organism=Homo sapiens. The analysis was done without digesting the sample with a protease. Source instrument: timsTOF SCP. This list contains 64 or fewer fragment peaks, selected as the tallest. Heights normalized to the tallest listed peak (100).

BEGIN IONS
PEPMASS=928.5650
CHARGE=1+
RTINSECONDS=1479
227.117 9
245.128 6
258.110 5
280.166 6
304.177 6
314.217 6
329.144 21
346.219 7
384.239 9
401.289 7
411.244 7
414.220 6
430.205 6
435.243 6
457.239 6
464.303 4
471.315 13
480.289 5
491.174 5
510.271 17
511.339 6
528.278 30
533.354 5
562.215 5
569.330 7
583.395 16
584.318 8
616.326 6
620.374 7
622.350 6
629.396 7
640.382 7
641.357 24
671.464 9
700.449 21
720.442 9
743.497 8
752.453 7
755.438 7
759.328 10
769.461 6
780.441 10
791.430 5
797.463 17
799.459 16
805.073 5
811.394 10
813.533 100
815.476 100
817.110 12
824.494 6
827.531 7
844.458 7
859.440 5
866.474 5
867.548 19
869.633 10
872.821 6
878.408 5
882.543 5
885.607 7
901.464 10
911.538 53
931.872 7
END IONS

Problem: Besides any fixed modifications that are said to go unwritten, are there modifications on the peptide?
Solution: Negative.

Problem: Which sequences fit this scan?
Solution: DAAAKALRI
Match probability: 99%

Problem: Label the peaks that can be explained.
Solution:
* 813.533 = y8
* 911.538 = precursor-17
* 528.278 = b6
* 641.357 = b7
* 329.144 = b4
* 510.271 = b6-18
* 797.463 = b8
* 583.395 = y5-17
* 780.441 = b8-17
* 671.464 = y6
* 401.289 = y3
* 769.461 = a8
* 457.239 = b5
* 258.110 = b3